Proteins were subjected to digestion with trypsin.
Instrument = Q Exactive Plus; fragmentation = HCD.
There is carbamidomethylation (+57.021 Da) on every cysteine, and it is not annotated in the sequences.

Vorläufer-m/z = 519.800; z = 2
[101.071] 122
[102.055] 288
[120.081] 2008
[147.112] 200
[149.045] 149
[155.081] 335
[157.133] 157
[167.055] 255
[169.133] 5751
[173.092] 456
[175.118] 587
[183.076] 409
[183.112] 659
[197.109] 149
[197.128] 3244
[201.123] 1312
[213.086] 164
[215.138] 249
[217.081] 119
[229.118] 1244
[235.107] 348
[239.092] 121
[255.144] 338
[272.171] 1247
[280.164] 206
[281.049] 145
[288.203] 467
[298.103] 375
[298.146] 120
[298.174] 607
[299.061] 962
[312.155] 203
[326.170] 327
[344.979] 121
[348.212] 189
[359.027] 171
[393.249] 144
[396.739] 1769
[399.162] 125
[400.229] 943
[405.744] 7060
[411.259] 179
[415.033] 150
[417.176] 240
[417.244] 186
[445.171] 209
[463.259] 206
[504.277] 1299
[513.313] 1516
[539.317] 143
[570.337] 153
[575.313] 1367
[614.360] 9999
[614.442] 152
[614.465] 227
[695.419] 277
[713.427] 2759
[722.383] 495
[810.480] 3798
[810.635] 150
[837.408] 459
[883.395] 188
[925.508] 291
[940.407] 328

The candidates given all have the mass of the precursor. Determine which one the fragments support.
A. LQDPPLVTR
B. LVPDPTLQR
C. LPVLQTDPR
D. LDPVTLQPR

Best fit: D

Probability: 99%
Fragment assignments: 101.071 (immonium Q), 169.133 (int(PV-CO)), 175.118 (y1), 197.128 (int(PV)), 201.123 (a2), 213.086 (int(DP)), 215.138 (int(TL)), 229.118 (b2), 255.144 (y2-NH3), 272.171 (y2), 298.174 (a3), 312.155 (int(DPV)), 326.170 (b3), 348.212 (y6-H2O^2), 396.739 (y7-H2O^2), 400.229 (y3), 405.744 (y7^2), 411.259 (int(PVTL)), 463.259 (y8^2), 513.313 (y4), 539.317 (int(PVTLQ)), 614.360 (y5), 695.419 (y6-H2O), 713.427 (y6), 810.480 (y7), 925.508 (y8)